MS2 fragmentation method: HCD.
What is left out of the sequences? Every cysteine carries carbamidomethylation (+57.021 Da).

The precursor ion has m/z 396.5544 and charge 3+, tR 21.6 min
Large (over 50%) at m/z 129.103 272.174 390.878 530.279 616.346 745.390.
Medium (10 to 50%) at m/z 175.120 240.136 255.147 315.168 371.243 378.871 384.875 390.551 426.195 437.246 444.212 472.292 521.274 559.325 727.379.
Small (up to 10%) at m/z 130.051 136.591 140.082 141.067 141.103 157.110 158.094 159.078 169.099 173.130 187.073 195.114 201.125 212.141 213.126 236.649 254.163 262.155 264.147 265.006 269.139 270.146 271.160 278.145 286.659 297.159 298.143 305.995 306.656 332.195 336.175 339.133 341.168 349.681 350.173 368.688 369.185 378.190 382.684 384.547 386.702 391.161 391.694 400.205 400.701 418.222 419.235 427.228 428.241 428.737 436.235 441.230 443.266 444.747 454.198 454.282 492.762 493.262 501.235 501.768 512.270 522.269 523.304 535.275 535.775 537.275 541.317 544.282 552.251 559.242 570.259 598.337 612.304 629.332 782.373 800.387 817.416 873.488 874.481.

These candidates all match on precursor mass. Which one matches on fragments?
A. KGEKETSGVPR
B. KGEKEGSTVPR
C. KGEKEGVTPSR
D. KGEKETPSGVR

Option B. b and y ion matches: 14 for A, 18 for B, 13 for C and 10 for D.

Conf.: 99%
Assigned peaks: 272.174 (y2) | 390.878 (prec-NH3³⁺) | 530.279 (y10²⁺) | 616.346 (y6) | 745.390 (y7) | 472.292 (y4) | 371.243 (y3) | 437.246 (y8²⁺) | 559.325 (y5) | 255.147 (y2-NH3) | 175.120 (y1) | 521.274 (y10-H2O²⁺) | 444.212 (internal GEKE) | 315.168 (b3) | 727.379 (y7-H2O) | 390.551 (prec-H2O³⁺) | 873.488 (y8) | 278.145 (b5-NH3²⁺) | 297.159 (b3-H2O) | 173.130 (internal TV-CO) | 298.143 (b3-NH3) | 598.337 (y6-H2O) | 443.266 (b4) | 428.737 (y8-NH3²⁺) | 306.656 (b6-NH3²⁺) | 187.073 (internal GE) | 501.768 (y9²⁺) | 169.099 (b2-NH3) | 800.387 (b8-NH3) | 159.078 (internal GE-CO) | 350.173 (b7-NH3²⁺) | 428.241 (y8-H2O²⁺) | 254.163 (y2-H2O) | 286.659 (b5²⁺) | 493.262 (y9-H2O²⁺ iso1) | 492.762 (y9-H2O²⁺) | 201.125 (internal TV) | 349.681 (b7-H2O²⁺) | 400.205 (b8-H2O²⁺) | 612.304 (b6-NH3) | 236.649 (y4²⁺) | 817.416 (b8) | 136.591 (y2²⁺) | 541.317 (y5-H2O) | 629.332 (b6) | 454.282 (y4-H2O) | 271.160 (y5-H2O²⁺) | 157.110 (y1-H2O) | 158.094 (y1-NH3)